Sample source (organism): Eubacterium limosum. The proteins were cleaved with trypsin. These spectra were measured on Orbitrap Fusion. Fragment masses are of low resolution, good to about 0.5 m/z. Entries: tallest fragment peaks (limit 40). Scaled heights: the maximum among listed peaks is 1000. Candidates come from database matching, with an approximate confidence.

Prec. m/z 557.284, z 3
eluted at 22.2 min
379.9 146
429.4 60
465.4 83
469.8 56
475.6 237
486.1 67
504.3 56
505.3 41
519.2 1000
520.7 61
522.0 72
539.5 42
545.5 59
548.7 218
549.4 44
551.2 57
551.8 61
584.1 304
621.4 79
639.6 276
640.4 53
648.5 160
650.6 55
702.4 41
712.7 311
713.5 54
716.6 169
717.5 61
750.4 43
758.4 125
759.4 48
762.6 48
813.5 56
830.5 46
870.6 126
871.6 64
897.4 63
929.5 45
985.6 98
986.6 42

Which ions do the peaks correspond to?
y6++ = 379.9, y7++ = 429.4, y12+++ = 475.6, b4 = 504.3, y13+++ = 519.2, y10++ = 584.1, y5 = 621.4, y11-H2O++ = 639.6, y11++ = 648.5, y12++ = 712.7, y6 = 758.4, y6 isotope = 759.4, b13++ = 762.6, b7 = 813.5

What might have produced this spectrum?
1. DMKEPVLVHC[Carbamidomethyl]NISK (confidence 99%)

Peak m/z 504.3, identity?
The peak at m/z 504.3 is the ion b4, which here means the first 4 residues (DMKE), charge 1+.

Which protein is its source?
Acetolactate synthase (B2M23_20170, A0AAC9W527), residues 522 to 535 (not unique: other genes encoding it, 2).

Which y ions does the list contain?
y5, y6, y7, y10, y11, y12 and y13.

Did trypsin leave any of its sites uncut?
The peptide has 1, after K3.